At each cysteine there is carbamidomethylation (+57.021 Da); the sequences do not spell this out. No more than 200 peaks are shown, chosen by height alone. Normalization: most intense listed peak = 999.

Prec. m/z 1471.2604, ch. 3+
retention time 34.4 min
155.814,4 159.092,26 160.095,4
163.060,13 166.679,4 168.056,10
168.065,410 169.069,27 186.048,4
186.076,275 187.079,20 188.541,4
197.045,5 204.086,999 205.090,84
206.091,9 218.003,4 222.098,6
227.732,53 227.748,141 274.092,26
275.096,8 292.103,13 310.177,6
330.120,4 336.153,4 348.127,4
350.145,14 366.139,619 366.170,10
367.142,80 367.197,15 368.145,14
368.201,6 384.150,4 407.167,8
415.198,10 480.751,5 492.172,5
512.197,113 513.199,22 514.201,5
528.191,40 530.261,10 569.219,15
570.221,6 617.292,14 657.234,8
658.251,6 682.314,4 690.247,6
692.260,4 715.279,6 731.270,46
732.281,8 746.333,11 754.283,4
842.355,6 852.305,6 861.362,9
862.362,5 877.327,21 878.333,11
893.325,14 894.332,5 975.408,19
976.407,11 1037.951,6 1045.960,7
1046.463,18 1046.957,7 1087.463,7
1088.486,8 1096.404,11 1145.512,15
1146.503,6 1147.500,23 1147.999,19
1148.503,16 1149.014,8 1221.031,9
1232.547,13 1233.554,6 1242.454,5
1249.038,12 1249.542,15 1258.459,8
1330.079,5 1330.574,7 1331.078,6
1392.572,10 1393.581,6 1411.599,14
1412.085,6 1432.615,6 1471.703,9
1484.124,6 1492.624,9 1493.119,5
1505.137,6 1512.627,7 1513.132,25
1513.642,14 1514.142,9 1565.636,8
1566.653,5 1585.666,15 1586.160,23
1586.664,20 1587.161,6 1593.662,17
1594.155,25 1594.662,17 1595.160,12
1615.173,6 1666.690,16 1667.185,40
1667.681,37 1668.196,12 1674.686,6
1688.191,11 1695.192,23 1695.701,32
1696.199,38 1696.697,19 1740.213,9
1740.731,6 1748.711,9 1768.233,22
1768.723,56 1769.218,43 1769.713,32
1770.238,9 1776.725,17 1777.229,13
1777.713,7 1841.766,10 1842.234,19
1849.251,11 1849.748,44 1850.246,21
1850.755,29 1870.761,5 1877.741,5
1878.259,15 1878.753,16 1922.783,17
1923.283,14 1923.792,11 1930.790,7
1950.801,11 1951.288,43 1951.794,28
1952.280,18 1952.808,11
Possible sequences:
#1 LDWLGNCSGLNDESYGYK plus an N-glycan near 2321 Da; its composition is open, probability 90%
Precursor neutral mass: 4410.759 Da
Assignments:
y3: 367.197
y4: 530.261
y5: 617.292
y6: 746.333
y8: 975.408
y10: 1145.512
y11: 1232.547
b3: 415.198
HexNAc-2H2O oxonium: 168.065
HexNAc-H2O oxonium: 186.076
HexNAc oxonium: 204.086
HexHexNAc oxonium: 366.139
HexHexNAcFuc oxonium: 512.197
Hex2HexNAc oxonium: 528.191
Y1^2: 1147.500
Y2^2: 1249.038
imm W: 159.092
imm W 13C: 160.095
HexNAc-2H2O oxonium 13C: 169.069
HexNAc-H2O oxonium 13C: 187.079
HexNAc oxonium 13C: 205.090
HexHexNAc oxonium 13C: 367.142
HexHexNAc oxonium 13C2: 368.145
y3 13C: 368.201
HexHexNAcFuc oxonium 13C: 513.199
HexHexNAcFuc oxonium 13C2: 514.201
y8 13C: 976.407
Y1^2 13C: 1147.999
Y1^2 13C2: 1148.503
Y1^2 13C3: 1149.014
y11 13C: 1233.554
Y2^2 13C: 1249.542

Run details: Proteolysis was carried out with trypsin. Fragmented by HCD.